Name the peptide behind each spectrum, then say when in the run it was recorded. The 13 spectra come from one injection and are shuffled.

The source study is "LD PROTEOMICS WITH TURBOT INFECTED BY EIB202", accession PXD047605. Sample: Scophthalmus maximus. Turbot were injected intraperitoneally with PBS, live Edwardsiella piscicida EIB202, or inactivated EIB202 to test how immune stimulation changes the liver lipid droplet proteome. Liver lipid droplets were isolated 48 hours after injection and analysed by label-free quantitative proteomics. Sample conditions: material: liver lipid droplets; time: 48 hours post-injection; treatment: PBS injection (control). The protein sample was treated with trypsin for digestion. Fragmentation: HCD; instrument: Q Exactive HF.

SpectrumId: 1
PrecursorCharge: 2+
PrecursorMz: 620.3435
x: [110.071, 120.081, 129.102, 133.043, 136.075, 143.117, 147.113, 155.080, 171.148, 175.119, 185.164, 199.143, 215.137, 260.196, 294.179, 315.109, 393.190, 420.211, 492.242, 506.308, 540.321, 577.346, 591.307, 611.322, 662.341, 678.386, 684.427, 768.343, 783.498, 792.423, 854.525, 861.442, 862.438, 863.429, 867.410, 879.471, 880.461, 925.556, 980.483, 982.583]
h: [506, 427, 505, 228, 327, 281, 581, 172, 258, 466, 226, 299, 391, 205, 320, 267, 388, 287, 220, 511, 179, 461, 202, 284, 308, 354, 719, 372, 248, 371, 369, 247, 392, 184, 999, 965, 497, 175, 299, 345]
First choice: C(+57.02)PGAAVPVDLLK - 99%
What each peak is:
ion	m/z
y1	147.113
y2	260.196
y6	684.427
y7	783.498
y8	854.525
y9	925.556
y10	982.583
y11 2+	540.321
b3	315.109
b9	867.410
b10	980.483
y1-H2O	129.102
a1	133.043
RT (min): 47.8

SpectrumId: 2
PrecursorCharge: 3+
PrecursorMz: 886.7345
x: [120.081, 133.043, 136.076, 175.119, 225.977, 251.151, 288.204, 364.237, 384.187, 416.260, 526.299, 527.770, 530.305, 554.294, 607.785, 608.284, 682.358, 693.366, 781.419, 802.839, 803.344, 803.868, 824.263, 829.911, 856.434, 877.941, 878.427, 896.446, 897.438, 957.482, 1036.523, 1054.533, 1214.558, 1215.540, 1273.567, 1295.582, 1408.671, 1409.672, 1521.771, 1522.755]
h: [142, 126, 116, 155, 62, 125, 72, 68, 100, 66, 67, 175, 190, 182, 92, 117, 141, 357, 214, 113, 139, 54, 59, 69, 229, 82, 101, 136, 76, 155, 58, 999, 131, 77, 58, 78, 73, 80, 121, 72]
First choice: SPAQGIQVDFDDGNC(+57.02)PTYYNQIR - 99%
What each peak is:
ion	m/z
y1	175.119
y2	288.204
y3	416.260
y4	530.305
y5	693.366
y6	856.434
y7	957.482
y8	1054.533
y8 2+	527.770
y9	1214.558
y9 2+	607.785
b4	384.187
b6	554.294
b7	682.358
b8	781.419
b9	896.446
b12	1273.567
y8-H2O	1036.523
b9-H2O	878.427
a6	526.299
imm. F	120.081
imm. C(cam)	133.043
imm. Y	136.076
y9 2+ isotope	608.284
RT (min): 48.5

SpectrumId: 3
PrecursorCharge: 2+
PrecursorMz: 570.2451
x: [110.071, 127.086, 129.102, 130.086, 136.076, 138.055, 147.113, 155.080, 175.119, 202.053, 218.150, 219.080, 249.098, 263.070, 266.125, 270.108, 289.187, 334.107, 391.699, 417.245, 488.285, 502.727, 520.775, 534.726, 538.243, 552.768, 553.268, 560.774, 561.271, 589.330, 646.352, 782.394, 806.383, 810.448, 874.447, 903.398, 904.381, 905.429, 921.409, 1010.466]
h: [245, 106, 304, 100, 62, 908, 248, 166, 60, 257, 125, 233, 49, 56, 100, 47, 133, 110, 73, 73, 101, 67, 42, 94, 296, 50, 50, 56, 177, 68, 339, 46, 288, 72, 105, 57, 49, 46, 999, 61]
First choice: AM(+15.99)DC(+57.02)GTAQAAK - 99%
What each peak is:
ion	m/z
y1	147.113
y2	218.150
y3	289.187
y4	417.245
y5	488.285
y6	589.330
y7	646.352
y8	806.383
y9	921.409
y10 2+	534.726
b2	219.080
b3	334.107
y1-H2O	129.102
y1-NH3	130.086
y9-H2O	903.398
y9-NH3	904.381
y10-CH4SO 2+	502.727
b2-CH4SO	155.080
b3-CH4SO	270.108
precursor-CH4SO 2+	538.243
int(M(+15.99)D)	263.070
RT (min): 5.4

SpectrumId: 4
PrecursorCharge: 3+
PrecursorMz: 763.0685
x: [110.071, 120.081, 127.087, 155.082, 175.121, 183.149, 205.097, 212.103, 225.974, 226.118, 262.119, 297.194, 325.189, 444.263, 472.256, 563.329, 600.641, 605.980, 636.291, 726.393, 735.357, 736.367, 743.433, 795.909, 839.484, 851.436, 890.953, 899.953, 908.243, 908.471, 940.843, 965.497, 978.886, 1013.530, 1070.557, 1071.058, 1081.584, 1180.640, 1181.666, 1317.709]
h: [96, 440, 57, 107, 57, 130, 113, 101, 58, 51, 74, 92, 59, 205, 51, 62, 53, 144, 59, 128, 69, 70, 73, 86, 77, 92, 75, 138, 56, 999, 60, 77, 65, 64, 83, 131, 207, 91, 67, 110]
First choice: FGGPLPQSWHVNQLYLQFR - 90%
What each peak is:
ion	m/z
y1	175.121
y4	563.329
y5	726.393
y6	839.484
y8	1081.584
y9	1180.640
y10	1317.709
y12 2+	795.909
y14 2+	908.471
y16 2+	1013.530
y18 2+	1070.557
b2	205.097
b3	262.119
b5	472.256
y13-NH3 2+	851.436
y14-NH3 2+	899.953
a5	444.263
int(GP-CO)	127.087
int(GP)	155.082
int(GGP)	212.103
int(PQ)	226.118
int(GGPL)	325.189
int(PQSWH)	636.291
int(PQSWHV)	735.357
imm. H	110.071
imm. F	120.081
y18 2+ isotope	1071.058
RT (min): 66.5

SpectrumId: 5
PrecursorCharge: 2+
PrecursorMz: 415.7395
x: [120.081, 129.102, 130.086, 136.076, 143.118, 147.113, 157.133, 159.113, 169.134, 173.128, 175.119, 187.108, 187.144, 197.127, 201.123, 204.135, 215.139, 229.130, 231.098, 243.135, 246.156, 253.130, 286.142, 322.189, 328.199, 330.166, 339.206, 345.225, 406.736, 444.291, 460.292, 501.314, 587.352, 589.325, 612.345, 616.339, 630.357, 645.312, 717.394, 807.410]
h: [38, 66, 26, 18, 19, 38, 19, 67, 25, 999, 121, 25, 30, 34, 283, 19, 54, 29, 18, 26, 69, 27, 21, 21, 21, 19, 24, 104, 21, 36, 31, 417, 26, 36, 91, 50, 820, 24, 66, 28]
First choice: SLEGVVAR - 99%
What each peak is:
ion	m/z
y1	175.119
y2	246.156
y3	345.225
y4	444.291
y5	501.314
y6	630.357
b2	201.123
b3	330.166
y2-NH3	229.130
y3-NH3	328.199
y6-H2O	612.345
a2	173.128
precursor-H2O 2+	406.736
int(LE-CO)	215.139
int(LE)	243.135
int(EGV)	286.142
RT (min): 14.1

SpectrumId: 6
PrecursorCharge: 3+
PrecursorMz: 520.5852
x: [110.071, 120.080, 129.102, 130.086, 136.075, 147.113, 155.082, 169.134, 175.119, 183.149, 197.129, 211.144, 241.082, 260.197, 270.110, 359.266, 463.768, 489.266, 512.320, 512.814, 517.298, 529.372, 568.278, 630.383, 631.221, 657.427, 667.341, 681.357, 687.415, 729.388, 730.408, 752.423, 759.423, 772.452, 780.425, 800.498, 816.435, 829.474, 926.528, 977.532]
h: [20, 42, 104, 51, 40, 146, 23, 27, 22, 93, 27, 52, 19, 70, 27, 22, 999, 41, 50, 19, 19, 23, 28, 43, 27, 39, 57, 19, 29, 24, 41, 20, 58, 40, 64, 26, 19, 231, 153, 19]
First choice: EEEENVAELEQLK - 99%
What each peak is:
ion	m/z
y1	147.113
y2	260.197
y4	517.298
y5	630.383
y6	759.423
b5	631.221
y1-H2O	129.102
y1-NH3	130.086
b2-H2O	241.082
Probable second peptide in the scan: LPGDQGLVLK/2 at m/z 520.31, with b2 211.144, y3 359.266, y5 529.372, y6 657.427, b7 681.357, y7 772.452, b8 780.425, y8 829.474, y9 926.528
RT (min): 32.8

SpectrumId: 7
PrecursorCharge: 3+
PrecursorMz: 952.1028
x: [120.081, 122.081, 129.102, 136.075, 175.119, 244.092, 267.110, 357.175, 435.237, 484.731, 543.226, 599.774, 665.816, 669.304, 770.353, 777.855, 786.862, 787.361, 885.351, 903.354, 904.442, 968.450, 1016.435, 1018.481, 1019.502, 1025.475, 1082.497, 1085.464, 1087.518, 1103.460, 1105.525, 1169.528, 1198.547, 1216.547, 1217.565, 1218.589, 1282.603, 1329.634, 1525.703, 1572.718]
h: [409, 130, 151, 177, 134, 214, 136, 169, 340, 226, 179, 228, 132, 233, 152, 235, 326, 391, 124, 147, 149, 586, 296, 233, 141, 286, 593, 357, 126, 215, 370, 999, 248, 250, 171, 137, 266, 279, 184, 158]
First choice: EHTADDSFLSLLNEISGGPTTSM(+15.99)PYR - 90%
What each peak is:
ion	m/z
y1	175.119
y3	435.237
y5	669.304
y6	770.353
y8	968.450
y8 2+	484.731
y9	1025.475
y10	1082.497
y11	1169.528
y12	1282.603
y14	1525.703
b2	267.110
b8	903.354
b9	1016.435
b10	1103.460
b11	1216.547
b12	1329.634
b14	1572.718
b14 2+	786.862
y11-CH4SO	1105.525
b10-H2O	1085.464
b11-H2O	1198.547
b11-H2O 2+	599.774
b14-H2O 2+	777.855
int(NE)	244.092
int(LNE)	357.175
imm. F	120.081
imm. Y	136.075
b14 2+ isotope	787.361
RT (min): 77.6

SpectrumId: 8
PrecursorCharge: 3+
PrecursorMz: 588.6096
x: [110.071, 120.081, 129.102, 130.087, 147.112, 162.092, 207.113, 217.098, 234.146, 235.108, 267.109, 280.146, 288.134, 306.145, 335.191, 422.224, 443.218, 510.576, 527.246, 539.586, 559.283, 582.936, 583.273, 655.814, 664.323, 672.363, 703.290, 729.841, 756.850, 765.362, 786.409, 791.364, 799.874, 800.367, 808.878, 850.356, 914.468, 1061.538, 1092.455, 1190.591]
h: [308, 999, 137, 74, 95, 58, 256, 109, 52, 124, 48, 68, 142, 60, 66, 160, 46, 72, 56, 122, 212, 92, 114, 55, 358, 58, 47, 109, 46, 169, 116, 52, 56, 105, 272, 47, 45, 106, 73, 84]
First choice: FSAMHEFQNLHSTSK - 99%
What each peak is:
ion	m/z
y1	147.112
y2	234.146
y3	335.191
y4	422.224
y5	559.283
y5 2+	280.146
y6	672.363
y7	786.409
y8	914.468
y9	1061.538
y11 2+	664.323
y12 2+	729.841
y13 2+	765.362
y13 3+	510.576
y14 2+	808.878
y14 3+	539.586
b2	235.108
b3	306.145
b6	703.290
b7	850.356
b9	1092.455
y1-H2O	129.102
y1-NH3	130.087
y11-NH3 2+	655.814
y14-H2O 2+	799.874
b2-H2O	217.098
b3-H2O	288.134
a2	207.113
precursor-NH3 3+	582.936
int(HE)	267.109
imm. H	110.071
imm. F	120.081
precursor-NH3 3+ isotope	583.273
RT (min): 18.9

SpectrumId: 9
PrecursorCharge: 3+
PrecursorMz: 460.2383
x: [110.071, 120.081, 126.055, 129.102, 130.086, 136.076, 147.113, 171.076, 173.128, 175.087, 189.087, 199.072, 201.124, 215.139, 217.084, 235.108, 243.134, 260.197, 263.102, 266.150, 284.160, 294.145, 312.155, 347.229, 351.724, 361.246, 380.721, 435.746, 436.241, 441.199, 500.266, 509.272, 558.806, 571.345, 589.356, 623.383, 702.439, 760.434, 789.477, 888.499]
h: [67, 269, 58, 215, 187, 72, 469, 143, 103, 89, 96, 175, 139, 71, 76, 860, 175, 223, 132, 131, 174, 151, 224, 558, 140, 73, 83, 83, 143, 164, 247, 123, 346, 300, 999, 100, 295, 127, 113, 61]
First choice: DFVEQHYVTLK - 99%
What each peak is:
ion	m/z
y1	147.113
y2	260.197
y3	361.246
y6	760.434
y6 2+	380.721
y7	888.499
y8 2+	509.272
y9 2+	558.806
b2	263.102
y1-H2O	129.102
y1-NH3	130.086
y7-H2O 2+	435.746
y7-NH3 2+	436.241
y8-H2O 2+	500.266
a2	235.108
int(VT-CO)	173.128
int(VT)	201.124
int(TL)	215.139
imm. H	110.071
imm. F	120.081
imm. Y	136.076
RT (min): 31.4

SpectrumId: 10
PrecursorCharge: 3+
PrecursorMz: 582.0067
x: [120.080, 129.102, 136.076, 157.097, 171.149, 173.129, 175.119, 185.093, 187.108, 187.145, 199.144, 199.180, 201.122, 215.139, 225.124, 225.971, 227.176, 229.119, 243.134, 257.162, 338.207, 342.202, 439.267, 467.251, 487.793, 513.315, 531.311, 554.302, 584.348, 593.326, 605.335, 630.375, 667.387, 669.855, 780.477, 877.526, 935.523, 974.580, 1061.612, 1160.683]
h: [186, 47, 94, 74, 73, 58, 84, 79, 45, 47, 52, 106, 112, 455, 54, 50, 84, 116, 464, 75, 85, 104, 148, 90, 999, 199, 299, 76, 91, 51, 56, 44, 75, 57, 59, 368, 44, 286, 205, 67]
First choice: ELLEVVSPPLLEHLR - 99%
What each peak is:
ion	m/z
y1	175.119
y4	554.302
y5	667.387
y6	780.477
y7	877.526
y7 2+	439.267
y8	974.580
y8 2+	487.793
y9	1061.612
y9 2+	531.311
y10	1160.683
y11 2+	630.375
b2	243.134
b2-H2O	225.124
b3-H2O	338.207
b4-H2O	467.251
a2	215.139
int(SP-CO)	157.097
int(VV-CO)	171.149
int(SP)	185.093
int(VS)	187.108
int(VV)	199.144
int(LL-CO)	199.180
int(EV-CO)	201.122
int(LL)	227.176
int(EV)	229.119
int(LEV)	342.202
RT (min): 68.1

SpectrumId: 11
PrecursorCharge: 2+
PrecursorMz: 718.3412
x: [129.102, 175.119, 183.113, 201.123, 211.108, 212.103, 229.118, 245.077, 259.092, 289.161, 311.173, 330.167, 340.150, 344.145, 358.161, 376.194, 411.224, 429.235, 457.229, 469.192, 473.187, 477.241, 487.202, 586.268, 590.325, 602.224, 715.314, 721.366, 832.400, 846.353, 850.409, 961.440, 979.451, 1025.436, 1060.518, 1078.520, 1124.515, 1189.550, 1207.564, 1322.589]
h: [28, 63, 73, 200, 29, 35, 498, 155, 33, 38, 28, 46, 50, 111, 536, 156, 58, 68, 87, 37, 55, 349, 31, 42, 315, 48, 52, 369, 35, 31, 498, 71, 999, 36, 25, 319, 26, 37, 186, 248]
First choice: IDEVEEMLTSNR - 99%
What each peak is:
ion	m/z
y1	175.119
y2	289.161
y3	376.194
y4	477.241
y5	590.325
y6	721.366
y7	850.409
y8	979.451
y9	1078.520
y10	1207.564
y11	1322.589
b2	229.118
b3	358.161
b4	457.229
b5	586.268
b6	715.314
b7	846.353
y7-H2O	832.400
y8-H2O	961.440
y9-H2O	1060.518
y10-H2O	1189.550
b2-H2O	211.108
b3-H2O	340.150
a2	201.123
a3	330.167
a4	429.235
int(DE)	245.077
int(EE)	259.092
int(DEV)	344.145
int(DEVE)	473.187
int(EVEE)	487.202
RT (min): 38.7

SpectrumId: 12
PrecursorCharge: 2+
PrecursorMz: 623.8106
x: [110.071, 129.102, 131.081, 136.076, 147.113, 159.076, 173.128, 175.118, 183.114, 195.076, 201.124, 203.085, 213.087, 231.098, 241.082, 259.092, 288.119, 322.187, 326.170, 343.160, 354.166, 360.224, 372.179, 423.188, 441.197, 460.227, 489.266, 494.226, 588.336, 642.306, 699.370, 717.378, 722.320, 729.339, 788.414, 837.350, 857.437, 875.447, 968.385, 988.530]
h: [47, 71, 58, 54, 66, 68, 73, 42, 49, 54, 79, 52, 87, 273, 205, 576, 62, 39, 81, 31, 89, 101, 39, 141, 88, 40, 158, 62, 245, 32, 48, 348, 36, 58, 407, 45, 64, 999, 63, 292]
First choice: EEISAEVENVK - 99%
What each peak is:
ion	m/z
y1	147.113
y3	360.224
y4	489.266
y5	588.336
y6	717.378
y7	788.414
y8	875.447
y9	988.530
b2	259.092
b3	372.179
y1-H2O	129.102
y6-H2O	699.370
y8-H2O	857.437
b2-H2O	241.082
b3-H2O	354.166
b4-H2O	441.197
a2	231.098
int(SA-CO)	131.081
int(SA)	159.076
int(IS-CO)	173.128
int(IS-H2O)	183.114
int(IS)	201.124
int(SAE)	288.119
int(VEN)	343.160
RT (min): 18.8

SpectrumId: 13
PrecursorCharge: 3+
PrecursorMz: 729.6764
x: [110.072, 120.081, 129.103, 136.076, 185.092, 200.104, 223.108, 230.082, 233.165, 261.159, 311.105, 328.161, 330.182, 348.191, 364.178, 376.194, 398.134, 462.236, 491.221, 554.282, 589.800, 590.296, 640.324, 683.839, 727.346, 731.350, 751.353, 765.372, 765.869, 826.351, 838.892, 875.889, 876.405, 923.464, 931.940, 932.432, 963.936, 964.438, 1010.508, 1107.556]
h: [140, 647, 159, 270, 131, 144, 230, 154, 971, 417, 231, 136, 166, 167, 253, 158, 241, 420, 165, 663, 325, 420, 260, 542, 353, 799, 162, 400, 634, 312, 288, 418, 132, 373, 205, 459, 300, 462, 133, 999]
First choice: LFSYM(+15.99)YSTAPSPVHVDNSR - 99%
What each peak is:
ion	m/z
y3	376.194
y4	491.221
y5	590.296
y6	727.346
y6 2+	364.178
y8	923.464
y8 2+	462.236
y9	1010.508
y10	1107.556
y10 2+	554.282
y11 2+	589.800
y12 2+	640.324
y13 2+	683.839
y14 2+	765.372
y15 2+	838.892
y17 2+	963.936
b2	261.159
b3	348.191
y17-CH4SO 2+	931.940
b3-H2O	330.182
a2	233.165
int(PS)	185.092
int(YM(+15.99))	311.105
imm. H	110.072
imm. F	120.081
imm. Y	136.076
y14 2+ isotope	765.869
y17 2+ isotope	964.438
RT (min): 35.8